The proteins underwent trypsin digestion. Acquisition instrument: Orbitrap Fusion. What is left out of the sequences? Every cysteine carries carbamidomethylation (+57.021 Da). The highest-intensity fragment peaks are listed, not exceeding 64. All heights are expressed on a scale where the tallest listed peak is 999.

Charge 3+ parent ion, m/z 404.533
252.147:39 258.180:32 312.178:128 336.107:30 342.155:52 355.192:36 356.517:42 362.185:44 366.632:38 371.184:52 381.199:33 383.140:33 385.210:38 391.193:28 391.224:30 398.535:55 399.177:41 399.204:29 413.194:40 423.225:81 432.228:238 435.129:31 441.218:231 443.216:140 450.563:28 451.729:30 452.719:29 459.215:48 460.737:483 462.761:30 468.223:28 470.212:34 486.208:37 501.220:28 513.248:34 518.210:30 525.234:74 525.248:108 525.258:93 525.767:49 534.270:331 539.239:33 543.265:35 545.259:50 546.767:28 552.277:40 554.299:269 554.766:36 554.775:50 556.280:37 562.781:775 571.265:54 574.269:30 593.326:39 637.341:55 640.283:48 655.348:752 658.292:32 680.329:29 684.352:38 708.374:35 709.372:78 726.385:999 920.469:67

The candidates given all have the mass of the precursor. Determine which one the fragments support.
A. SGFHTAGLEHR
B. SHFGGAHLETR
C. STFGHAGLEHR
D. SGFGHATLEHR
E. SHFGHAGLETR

D. b and y ions matched in the spectrum: 8 for A, 4 for B, 5 for C, 12 for D and 1 for E.

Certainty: 99%
Ions assigned:
312.178	y2
441.218	y3
554.299	y4
655.348	y5
726.385	y6
432.228	y7++
920.469	y8
460.737	y8++
534.270	y9++
356.517	y9+++
562.781	y10++
486.208	b5
658.292	b7
637.341	y5-H2O
708.374	y6-H2O
423.225	y7-H2O++
451.729	y8-H2O++
525.258	y9-H2O++
539.239	b6-H2O
640.283	b7-H2O
398.535	p-H2O+++
342.155	FGH internal
399.177	GFGH internal
413.194	FGHA internal